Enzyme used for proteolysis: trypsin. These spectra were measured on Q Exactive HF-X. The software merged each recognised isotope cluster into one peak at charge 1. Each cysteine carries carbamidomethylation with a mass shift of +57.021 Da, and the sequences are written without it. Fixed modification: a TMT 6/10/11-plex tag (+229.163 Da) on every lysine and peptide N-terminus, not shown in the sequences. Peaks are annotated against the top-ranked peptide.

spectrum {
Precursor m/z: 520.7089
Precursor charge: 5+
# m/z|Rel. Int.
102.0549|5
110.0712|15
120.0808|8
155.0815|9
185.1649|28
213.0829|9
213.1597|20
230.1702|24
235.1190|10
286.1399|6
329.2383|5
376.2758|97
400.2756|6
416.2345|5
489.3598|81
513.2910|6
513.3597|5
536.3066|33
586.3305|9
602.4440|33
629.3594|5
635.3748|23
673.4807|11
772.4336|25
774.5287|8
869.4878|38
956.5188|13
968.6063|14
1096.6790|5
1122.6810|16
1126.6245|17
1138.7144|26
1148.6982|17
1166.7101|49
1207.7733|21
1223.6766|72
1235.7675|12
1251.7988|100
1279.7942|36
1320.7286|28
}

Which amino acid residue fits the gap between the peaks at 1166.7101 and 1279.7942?
Peak-to-peak difference 113.0841; matches leucine or isoleucine (L/I), residue mass 113.0841.

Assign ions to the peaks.
376.2758 (y1 +K) | 536.3066 (y2 +C) | 635.3748 (y3 +V) | 772.4336 (y4 +H) | 869.4878 (y5 +P) | 956.5188 (y6 +S) | 1126.6245 (y8 +GI) | 1223.6766 (y9 +P) | 1320.7286 (y10 +P) | 329.2383 (b1 +V) | 400.2756 (b2 +A) | 513.3597 (b3 +L) | 968.6063 (b7) | 1166.7101 (b9 +PT) | 1279.7942 (b10 +I) | 1148.6982 (b9-H2O) | 1138.7144 (a9) | 1251.7988 (a10) | 155.0815 (internal-PG) | 235.1190 (internal-PH) | 102.0549 (imm. E) | 110.0712 (imm. H) | 230.1702 (cleaved tag)

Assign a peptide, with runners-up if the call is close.
VALEGLRPTIPPGISPHVCK [almost certain, 99%]

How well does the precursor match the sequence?
Taking 520.7090 as the calculated m/z, the error equals -0.2 ppm.

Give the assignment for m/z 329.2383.
The signal at m/z 329.2383 corresponds to b1, namely the first residue (V), charge 1+.

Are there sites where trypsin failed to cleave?
None present.